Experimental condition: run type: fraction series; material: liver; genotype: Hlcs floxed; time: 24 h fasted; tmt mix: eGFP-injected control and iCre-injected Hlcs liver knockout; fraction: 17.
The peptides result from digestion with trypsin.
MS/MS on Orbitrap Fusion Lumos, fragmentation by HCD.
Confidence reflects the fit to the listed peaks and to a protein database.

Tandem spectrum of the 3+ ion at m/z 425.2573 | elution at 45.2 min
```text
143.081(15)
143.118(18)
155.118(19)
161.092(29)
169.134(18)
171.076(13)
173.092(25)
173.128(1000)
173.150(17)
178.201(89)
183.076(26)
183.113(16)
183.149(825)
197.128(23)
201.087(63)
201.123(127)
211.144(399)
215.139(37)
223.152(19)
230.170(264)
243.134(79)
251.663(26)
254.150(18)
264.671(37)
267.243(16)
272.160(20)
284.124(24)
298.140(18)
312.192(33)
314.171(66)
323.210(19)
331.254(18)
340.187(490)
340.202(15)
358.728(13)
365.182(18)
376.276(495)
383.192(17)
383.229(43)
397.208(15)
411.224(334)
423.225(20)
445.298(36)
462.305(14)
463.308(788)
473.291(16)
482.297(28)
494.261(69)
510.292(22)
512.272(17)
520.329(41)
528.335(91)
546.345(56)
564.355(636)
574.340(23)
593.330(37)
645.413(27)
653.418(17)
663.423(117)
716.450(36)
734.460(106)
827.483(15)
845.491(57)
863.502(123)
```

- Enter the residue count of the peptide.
  It has 10 residues.

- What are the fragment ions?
  y1 +K(+229.16) = 376.28, y2 +S = 463.31, y3 +T = 564.36, y4 +V = 663.42, y5 +A = 734.46, y6 +E = 863.50, b2 +TV = 201.12, y2-H2O = 445.30, y2-H2O(2+) = 223.15, y3-H2O = 546.35, y4-H2O = 645.41, y4-H2O(2+) = 323.21, y5-H2O = 716.45, y5-H2O(2+) = 358.73, y6-H2O = 845.49, b2-H2O = 183.11, b6-H2O = 593.33, a2 = 173.13, internal-VP-CO = 169.13, internal-EA-CO = 173.09, internal-EA-H2O = 183.08, internal-PI-CO = 183.15, internal-VP = 197.13, internal-EA = 201.09, internal-PI = 211.14, internal-IE-CO = 215.14, internal-IE = 243.13, internal-AVT-H2O = 254.15, internal-AVT = 272.16, internal-IEA = 314.17, internal-PIE = 340.19, internal-PIEA = 411.22, internal-PIEAV = 510.29, whole tag = 230.17

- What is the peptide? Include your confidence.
  TVPIEAVTSK(+229.16) (0.99)